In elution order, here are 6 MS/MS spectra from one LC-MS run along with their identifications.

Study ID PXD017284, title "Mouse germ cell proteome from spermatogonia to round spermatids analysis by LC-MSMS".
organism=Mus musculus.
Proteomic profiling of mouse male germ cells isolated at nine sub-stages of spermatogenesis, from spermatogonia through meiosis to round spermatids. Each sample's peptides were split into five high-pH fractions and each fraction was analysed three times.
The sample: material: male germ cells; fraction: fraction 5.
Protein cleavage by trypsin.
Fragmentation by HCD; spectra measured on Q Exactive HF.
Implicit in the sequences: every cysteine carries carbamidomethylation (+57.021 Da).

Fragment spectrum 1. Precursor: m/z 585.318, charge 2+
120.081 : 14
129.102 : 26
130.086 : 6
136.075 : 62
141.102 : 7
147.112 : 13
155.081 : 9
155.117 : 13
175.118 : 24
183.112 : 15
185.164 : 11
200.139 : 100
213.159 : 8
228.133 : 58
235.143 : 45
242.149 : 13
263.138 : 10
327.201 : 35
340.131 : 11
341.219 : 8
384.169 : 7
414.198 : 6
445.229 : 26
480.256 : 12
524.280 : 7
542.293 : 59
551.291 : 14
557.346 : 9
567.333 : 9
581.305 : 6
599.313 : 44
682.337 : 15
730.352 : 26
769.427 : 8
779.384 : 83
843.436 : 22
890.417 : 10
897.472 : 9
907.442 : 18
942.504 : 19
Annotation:
y1-H2O	129.102
y1-NH3	130.086
y1	147.112
int GP	155.081
int IV-CO	185.164
a2	200.139
int IV	213.159
b2	228.133
y6-NH3^2	263.138
b3	327.201
y6-H2O	524.280
y6	542.293
y7-H2O	581.305
y7	599.313
y8	730.352
y9	843.436
y10	942.504
Putative peptide: NIVLMGPPGSGK
Reliability: 0.99
Modifications: none; Elemental formula: C51H88N14O15S; Matched intensity: 51%; Backbone bonds with an ion: 6 of 11; Protein: Threonine synthase-like 1 (Thnsl1, Q8BH55); Position in protein: 57-68
Likely interfering peptide: YVQPMASFAR (2+, m/z 585.29): y1 175.118, y4 480.256, y5 551.291, y7 779.384, y8 907.442

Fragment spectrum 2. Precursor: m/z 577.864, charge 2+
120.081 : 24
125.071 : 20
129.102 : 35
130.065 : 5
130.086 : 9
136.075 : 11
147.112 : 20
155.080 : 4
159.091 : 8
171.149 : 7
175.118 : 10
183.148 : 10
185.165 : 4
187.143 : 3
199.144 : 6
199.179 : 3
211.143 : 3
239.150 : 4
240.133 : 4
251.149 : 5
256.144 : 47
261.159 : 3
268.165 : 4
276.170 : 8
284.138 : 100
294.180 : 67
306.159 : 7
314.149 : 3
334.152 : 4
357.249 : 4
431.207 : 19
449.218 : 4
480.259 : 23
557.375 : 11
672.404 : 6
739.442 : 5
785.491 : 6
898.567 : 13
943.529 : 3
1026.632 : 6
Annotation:
y1	175.118
b2-H2O	239.150
b2-NH3	240.133
y5	557.375
y6	672.404
y7	785.491
y8	898.567
y9	1026.632
Putative peptide: KQLIDLGIVR
Reliability: 0.90
Modifications: none; Elemental formula: C52H95N15O14; Matched intensity: 11%; Backbone bonds with an ion: 6 of 9; Protein: Predicted gene 45194 (Gm45194, A0A140LJG2); Position in protein: 55-64

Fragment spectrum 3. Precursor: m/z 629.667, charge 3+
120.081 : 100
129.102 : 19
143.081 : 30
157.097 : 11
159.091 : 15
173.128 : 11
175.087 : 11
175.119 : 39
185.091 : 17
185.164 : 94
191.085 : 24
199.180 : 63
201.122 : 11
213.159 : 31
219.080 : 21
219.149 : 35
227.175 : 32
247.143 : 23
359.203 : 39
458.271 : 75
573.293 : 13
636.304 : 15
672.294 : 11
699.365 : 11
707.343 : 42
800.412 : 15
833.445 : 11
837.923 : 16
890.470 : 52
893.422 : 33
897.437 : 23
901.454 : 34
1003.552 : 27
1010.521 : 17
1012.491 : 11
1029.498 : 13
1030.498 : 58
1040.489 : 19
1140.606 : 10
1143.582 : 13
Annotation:
immonium F	120.081
int PS-CO	157.097
int LS-CO	173.128
y1	175.119
int PS	185.091
a2	185.164
int LS	201.122
b2	213.159
y3	359.203
y4	458.271
y5	573.293
y7	833.445
y16^2	837.923
y8	890.470
y9	1003.552
y10	1140.606
Putative peptide: VLSTTTSGHLGFLDVPSR
Reliability: 0.99
Modifications: none; Elemental formula: C83H135N23O27; Matched intensity: 49%; Backbone bonds with an ion: 9 of 17; Protein: WD repeat-containing protein 90 (Wdr90, Q6ZPG2); Position in protein: 735-752

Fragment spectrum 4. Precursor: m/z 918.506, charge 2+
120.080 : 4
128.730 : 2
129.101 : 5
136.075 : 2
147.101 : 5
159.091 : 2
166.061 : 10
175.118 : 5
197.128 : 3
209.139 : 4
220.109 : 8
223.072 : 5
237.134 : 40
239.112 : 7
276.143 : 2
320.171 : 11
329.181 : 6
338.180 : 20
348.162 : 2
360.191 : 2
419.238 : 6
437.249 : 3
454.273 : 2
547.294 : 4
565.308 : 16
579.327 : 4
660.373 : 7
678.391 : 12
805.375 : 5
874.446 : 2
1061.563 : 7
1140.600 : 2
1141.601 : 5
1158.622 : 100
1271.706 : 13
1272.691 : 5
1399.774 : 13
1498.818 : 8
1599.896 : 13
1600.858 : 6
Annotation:
immonium F	120.080
y1	175.118
int PV	197.128
a2	209.139
b2	237.134
int HT	239.112
b3-H2O	320.171
int TVQ	329.181
b3	338.180
b4-H2O	419.238
b4	437.249
b5-H2O	547.294
b5	565.308
b6	678.391
y10	1061.563
y11-NH3	1141.601
y11	1158.622
y12	1271.706
y13	1399.774
y14	1498.818
Putative peptide: VHTVQLPPVNSASFALR
Reliability: 0.90
Modifications: none; Elemental formula: C83H134N24O23; Matched intensity: 76%; Backbone bonds with an ion: 7 of 16; Protein: Scm polycomb group protein like 2 (Scml2, B1AVB3); Position in protein: 811-827

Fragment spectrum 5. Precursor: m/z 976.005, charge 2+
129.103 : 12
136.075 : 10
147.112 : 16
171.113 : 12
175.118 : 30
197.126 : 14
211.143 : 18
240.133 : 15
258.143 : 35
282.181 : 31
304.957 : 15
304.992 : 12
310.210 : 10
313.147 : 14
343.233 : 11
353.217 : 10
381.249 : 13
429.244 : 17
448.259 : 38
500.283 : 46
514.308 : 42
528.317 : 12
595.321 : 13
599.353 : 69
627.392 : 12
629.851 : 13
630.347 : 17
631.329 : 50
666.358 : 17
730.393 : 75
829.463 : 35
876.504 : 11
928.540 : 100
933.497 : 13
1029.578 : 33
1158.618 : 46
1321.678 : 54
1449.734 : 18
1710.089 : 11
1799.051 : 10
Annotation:
immonium Y	136.075
b2	171.113
y1	175.118
int LP	211.143
b3-H2O	240.133
b3	258.143
b4-H2O	353.217
y4	514.308
y5	627.392
y8	928.540
y9	1029.578
y10	1158.618
y11	1321.678
y12	1449.734
Putative peptide: LGSLMQYETPGFLPNKR
Reliability: 0.99
Modifications: none; Elemental formula: C88H139N23O25S; Matched intensity: 42%; Backbone bonds with an ion: 10 of 16; Protein: Tetratricopeptide repeat domain 13 (Ttc13, A0A1L1SSC7); Position in protein: 495-511

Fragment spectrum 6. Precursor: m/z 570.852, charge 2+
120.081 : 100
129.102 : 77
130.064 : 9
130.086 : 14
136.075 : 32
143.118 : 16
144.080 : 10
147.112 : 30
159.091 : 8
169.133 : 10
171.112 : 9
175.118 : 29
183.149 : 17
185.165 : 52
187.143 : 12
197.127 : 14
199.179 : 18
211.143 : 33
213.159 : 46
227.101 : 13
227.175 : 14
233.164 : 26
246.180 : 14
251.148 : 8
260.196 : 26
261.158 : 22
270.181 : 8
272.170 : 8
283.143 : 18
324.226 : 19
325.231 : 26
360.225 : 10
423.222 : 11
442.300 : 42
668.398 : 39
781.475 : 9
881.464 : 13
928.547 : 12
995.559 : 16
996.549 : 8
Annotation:
immonium F	120.081
y1-H2O	129.102
y1-NH3	130.086
y1	147.112
int PV-CO	169.133
int LP-CO	183.149
a2	185.165
int PV	197.127
int LP	211.143
b2	213.159
int PE	227.101
int LF-CO	233.164
y2	246.180
int LF	261.158
b3	360.225
int PEPV	423.222
y4	442.300
y6	668.398
y7	781.475
y8	928.547
Putative peptide: VLFLPEPVVK
Reliability: 0.99
Modifications: none; Elemental formula: C57H93N11O13; Matched intensity: 66%; Backbone bonds with an ion: 6 of 9; Protein: Protein sidekick-1 (Sdk1, Q3UH53); Position in protein: 1737-1746